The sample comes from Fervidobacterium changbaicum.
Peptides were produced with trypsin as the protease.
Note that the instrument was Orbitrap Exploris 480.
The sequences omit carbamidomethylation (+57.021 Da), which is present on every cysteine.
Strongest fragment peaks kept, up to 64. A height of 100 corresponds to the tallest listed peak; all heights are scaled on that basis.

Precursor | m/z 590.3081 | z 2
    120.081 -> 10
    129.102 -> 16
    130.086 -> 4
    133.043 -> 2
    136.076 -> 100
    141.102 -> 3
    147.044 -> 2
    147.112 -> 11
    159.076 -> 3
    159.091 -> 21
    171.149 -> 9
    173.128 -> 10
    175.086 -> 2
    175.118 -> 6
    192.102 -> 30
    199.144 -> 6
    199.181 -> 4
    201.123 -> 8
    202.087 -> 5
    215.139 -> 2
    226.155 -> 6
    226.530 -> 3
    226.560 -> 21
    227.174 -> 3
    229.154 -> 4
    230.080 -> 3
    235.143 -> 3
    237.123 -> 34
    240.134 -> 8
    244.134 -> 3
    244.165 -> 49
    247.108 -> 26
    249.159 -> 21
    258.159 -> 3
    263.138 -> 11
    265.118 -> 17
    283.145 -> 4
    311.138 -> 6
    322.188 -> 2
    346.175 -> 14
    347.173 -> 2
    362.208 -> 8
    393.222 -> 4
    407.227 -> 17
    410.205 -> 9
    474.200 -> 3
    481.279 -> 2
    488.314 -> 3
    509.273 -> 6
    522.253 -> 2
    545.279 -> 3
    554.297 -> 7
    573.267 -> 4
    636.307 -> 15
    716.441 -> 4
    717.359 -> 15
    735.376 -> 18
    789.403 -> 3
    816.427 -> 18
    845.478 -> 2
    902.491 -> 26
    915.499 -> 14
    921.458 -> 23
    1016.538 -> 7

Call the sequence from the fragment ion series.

Precursor m/z = 590.3081, charge = 2+, neutral mass = 1178.602 Da.

y ladder (C-terminus first), start = water + proton (19.018):
y1 147.112: +128.094 = K
y2 244.165: +97.053 = P
y3 407.227: +163.062 = Y
y4 554.297: +147.070 = F
y5 717.359: +163.062 = Y
y6 816.427: +99.068 = V
y7 915.499: +99.072 = V
y8 1016.538: +101.039 = T
Mass difference, last y ion to MH+: 163.07 = Y

The matching sequence is YTVVYFYPK, which has a calculated mass of 1178.601 Da.

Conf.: confident
Annotation: {"imm F": 120.081, "y1-H2O": 129.102, "y1-NH3": 130.086, "imm Y": 136.076, "y1": 147.112, "VV-CO internal": 171.149, "TV-CO internal": 173.128, "VV internal": 199.144, "TV internal": 201.123, "y2-H2O": 226.155, "VY-CO internal": 235.143, "a2": 237.123, "y2": 244.165, "b2-H2O": 247.108, "VY internal": 263.138, "b2": 265.118, "YF-CO internal": 283.145, "YF internal": 311.138, "b3-H2O": 346.175, "VVY internal": 362.208, "y3": 407.227, "VYF internal": 410.205, "YFY internal": 474.200, "VVYF internal": 509.273, "y4": 554.297, "VYFY internal": 573.267, "y5": 717.359, "y6": 816.427, "y7": 915.499, "y8": 1016.538}